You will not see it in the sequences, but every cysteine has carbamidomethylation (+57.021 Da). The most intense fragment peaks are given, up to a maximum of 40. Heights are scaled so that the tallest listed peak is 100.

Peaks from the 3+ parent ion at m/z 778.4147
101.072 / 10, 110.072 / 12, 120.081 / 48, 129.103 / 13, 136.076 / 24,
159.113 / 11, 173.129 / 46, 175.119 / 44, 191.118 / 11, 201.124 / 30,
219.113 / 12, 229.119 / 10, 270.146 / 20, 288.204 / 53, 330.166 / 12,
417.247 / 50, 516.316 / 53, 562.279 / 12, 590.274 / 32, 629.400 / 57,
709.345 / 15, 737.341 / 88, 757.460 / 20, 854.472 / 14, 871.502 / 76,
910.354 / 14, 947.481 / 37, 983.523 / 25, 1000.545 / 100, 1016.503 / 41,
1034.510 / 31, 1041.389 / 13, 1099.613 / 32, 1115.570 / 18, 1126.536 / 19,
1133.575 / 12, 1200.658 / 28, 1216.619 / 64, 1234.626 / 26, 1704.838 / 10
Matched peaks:
* 175.119 = y1
* 288.204 = y2
* 417.247 = y3
* 516.316 = y4
* 629.400 = y5
* 757.460 = y6
* 871.502 = y7
* 1000.545 = y8
* 1099.613 = y9
* 1200.658 = y10
* 219.113 = b2
* 590.274 = b5
* 737.341 = b6
* 947.481 = b8
* 1034.510 = b9
* 1133.575 = b10
* 1234.626 = b11
* 1704.838 = b15
* 854.472 = y7-NH3
* 983.523 = y8-NH3
* 1016.503 = b9-H2O
* 1115.570 = b10-H2O
* 1216.619 = b11-H2O
* 191.118 = a2
* 562.279 = a5
* 709.345 = a6
* 173.129 = int IS-CO
* 201.124 = int IS
* 229.119 = int VE
* 330.166 = int TVE
* 101.072 = immonium Q
* 110.072 = immonium H
* 120.081 = immonium F
* 136.076 = immonium Y
Putative peptide: FAYAHFPISVTVENQLVEIR - firm, 99%
PTMs: none
Chemical formula: C109H165N27O30
Explained intensity: 93%
Precursor neutral mass: 2332.222 Da

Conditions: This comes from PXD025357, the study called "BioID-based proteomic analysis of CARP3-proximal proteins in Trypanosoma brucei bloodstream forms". Species sampled: Trypanosoma brucei. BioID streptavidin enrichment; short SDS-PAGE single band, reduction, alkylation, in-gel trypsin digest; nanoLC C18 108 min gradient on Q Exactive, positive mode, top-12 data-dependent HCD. Sample details: material: cells; time: bloodstream form. The protease here was trypsin. Instrument: Q Exactive. The peak lists were processed by MaxQuant, which moves fragments of known charge to their 1+ m/z.